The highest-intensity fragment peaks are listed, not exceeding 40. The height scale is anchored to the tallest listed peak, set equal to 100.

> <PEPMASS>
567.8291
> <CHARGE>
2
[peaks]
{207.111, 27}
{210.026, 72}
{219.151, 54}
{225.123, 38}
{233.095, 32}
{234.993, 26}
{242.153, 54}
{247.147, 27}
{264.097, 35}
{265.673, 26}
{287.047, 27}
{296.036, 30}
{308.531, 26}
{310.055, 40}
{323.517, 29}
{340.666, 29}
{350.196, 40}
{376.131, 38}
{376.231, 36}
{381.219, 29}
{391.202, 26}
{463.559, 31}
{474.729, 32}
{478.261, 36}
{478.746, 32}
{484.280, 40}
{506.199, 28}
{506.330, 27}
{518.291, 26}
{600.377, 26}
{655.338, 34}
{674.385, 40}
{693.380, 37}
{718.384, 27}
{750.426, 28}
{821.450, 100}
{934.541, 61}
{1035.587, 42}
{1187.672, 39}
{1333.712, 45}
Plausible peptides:
* VTLQYLLER [firm]
Modifications: none
Molecular formula: C52H87N13O15
Calculated mass: 1133.6445 Da
Precursor mass error: -0.7 ppm
Explained intensity: 20%
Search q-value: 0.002
Taxon: Saccharomyces cerevisiae
Order not fixed by the main ion series: L6-R9
What each peak is: 821.450 -> y(6), 934.541 -> y(7), 1035.587 -> y(8), 693.380 -> y(5), 265.673 -> y(4) 2+, 518.291 -> y(8) 2+

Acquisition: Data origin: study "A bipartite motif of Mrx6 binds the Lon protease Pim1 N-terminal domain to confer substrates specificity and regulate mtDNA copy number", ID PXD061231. Organism of origin: Saccharomyces cerevisiae. Sample conditions: material: mitochondria. Cleaved with trypsin. Instrument used: impact II. Where isotope peaks gave a fragment's charge, it was converted to its singly charged m/z.